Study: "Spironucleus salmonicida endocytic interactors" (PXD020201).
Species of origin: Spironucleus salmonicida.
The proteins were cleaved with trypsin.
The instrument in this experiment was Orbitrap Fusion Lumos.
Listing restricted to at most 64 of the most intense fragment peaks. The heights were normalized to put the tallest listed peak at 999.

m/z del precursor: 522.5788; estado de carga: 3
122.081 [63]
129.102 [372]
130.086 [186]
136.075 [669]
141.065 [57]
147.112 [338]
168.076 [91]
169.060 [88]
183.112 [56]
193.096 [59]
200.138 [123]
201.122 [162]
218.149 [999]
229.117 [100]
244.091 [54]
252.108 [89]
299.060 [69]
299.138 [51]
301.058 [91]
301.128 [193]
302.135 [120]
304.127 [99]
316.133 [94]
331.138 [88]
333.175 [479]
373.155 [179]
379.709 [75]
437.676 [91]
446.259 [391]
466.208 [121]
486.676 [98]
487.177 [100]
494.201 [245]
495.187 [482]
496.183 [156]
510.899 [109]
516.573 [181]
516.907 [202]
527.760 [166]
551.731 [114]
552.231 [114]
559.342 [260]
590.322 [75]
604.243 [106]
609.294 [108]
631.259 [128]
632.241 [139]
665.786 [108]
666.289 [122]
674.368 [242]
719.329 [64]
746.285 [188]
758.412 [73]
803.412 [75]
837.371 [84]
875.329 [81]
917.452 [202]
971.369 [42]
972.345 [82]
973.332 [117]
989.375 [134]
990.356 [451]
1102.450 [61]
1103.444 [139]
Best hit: QGYYHNEDLIDAK
Conf.: firm, 99%
Monoisotopic mass: 1564.7158 Da
Error: -0.8 ppm
Matched intensity: 82%
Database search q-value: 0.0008
From protein: Clathrin heavy chain (SS50377_14164, V6LQ88)
Protein positions: 1621-1633
Measured neutral mass: 1564.715 Da
Stretches of unproven order: G2-Y3
Ions assigned:
122.081 [63] ?
129.102 [372] y1-H2O
130.086 [186] y1-NH3
136.075 [669] Y immonium
141.065 [57] ?
147.112 [338] y1
168.076 [91] b2-H2O
169.060 [88] b2-NH3
183.112 [56] ?
193.096 [59] ?
200.138 [123] y2-H2O
201.122 [162] y2-NH3
218.149 [999] y2
229.117 [100] DL internal
244.091 [54] NE internal
252.108 [89] HN internal
299.060 [69] ?
299.138 [51] ?
301.058 [91] ?
301.128 [193] YH internal
302.135 [120] ?
304.127 [99] ?
316.133 [94] b5-H2O++
331.138 [88] b3-H2O
333.175 [479] y3
373.155 [179] b6-H2O++
379.709 [75] ?
437.676 [91] b7-H2O++
446.259 [391] y4
466.208 [121] ?
486.676 [98] ?
487.177 [100] ?
494.201 [245] b4-H2O
495.187 [482] b4-NH3
496.183 [156] ?
510.899 [109] ?
516.573 [181] p-H2O+++
516.907 [202] p-H2O+++ M+1
527.760 [166] y9++
551.731 [114] b9-H2O++
552.231 [114] b9-H2O++ M+1
559.342 [260] y5
590.322 [75] ?
604.243 [106] ?
609.294 [108] y10++
631.259 [128] b5-H2O
632.241 [139] b5-NH3
665.786 [108] b11-H2O++
666.289 [122] b11-H2O++ M+1
674.368 [242] y6
719.329 [64] y12++
746.285 [188] b6-NH3
758.412 [73] ?
803.412 [75] y7
837.371 [84] ?
875.329 [81] b7-NH3
917.452 [202] y8
971.369 [42] ?
972.345 [82] ?
973.332 [117] ?
989.375 [134] b8-H2O
990.356 [451] b8-NH3
1102.450 [61] b9-H2O
1103.444 [139] b9-NH3